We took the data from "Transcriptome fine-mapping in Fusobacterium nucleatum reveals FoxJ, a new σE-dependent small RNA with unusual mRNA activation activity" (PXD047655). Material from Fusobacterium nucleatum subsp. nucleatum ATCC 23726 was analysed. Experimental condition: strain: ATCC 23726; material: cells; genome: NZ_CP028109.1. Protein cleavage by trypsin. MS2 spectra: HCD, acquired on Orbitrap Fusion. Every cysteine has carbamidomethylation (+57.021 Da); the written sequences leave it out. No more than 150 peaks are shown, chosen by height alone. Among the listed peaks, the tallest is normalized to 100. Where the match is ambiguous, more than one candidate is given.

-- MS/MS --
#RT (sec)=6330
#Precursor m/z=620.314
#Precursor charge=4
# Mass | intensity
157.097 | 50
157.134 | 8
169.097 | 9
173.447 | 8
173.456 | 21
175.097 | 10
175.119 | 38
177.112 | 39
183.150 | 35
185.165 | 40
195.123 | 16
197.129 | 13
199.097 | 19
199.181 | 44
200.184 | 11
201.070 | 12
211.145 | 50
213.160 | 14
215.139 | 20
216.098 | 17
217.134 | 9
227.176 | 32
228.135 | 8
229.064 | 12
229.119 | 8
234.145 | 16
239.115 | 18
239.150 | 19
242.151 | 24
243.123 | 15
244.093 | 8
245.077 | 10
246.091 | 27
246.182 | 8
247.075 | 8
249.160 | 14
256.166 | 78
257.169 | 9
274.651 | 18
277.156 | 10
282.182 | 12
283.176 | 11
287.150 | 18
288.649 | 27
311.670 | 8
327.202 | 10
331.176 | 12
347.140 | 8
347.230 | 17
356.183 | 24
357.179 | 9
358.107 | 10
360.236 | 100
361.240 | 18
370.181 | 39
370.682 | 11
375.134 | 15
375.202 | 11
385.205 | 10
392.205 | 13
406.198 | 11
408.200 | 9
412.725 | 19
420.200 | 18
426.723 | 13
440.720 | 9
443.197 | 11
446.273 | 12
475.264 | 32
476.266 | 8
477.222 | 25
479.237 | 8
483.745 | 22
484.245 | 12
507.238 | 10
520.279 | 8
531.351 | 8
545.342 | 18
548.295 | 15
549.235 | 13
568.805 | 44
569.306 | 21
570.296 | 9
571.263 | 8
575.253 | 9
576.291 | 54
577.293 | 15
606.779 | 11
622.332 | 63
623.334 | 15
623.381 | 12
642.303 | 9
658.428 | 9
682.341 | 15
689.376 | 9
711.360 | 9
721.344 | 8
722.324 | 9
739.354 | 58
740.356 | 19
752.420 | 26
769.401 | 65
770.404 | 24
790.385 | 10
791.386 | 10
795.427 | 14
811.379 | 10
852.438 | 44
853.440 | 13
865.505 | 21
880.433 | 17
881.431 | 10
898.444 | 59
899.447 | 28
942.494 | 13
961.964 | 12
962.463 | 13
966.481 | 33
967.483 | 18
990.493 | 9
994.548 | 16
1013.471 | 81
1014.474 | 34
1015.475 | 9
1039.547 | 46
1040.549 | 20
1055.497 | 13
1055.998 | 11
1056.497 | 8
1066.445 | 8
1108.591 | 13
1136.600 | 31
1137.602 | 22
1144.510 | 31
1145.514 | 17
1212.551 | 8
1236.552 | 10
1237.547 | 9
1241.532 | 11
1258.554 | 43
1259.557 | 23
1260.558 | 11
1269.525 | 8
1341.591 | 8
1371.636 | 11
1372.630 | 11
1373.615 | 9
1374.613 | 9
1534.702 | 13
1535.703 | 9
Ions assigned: 157.097: b2, 175.119: y1, 256.166: b3, 257.169: b3+i, 282.182: int. LPA, 311.670: y5^2, 360.236: y3, 361.240: y3+i, 385.205: y6^2, 420.200: int. PAGGH, 440.720: y7-H2O^2, 475.264: y4, 476.266: y4+i, 477.222: int. PAGGHG, 507.238: y8^2, 622.332: y5, 623.334: y5+i, 769.401: y6, 770.404: y6+i, 880.433: y7-H2O, 881.431: y7-H2O+i, 898.444: y7, 899.447: y7+i, 1013.471: y8, 1014.474: y8+i, 1015.475: y8+2i, 1055.497: y19^2, 1055.998: y19^2+i, 1056.497: y19^2+2i, 1144.510: y9, 1145.514: y9+i, 1241.532: y10-NH3, 1258.554: y10, 1259.557: y10+i, 1260.558: y10+2i, 1371.636: y11, 1372.630: y11+i, 1534.702: y12, 1535.703: y12+i
Likeliest peptide: GVVLPAGGHGVYINMDEFFDGKR - near certain
Calculated monoisotopic mass: 2477.2162 Da
Intensity explained: 36%
Bond coverage: 14 of 22
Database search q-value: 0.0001
Source protein: Beta-eliminating lyase (tnaA, D5RF17)
Location: 417-439
Order taken from the database: G1-V2, P5-V11, G21-K22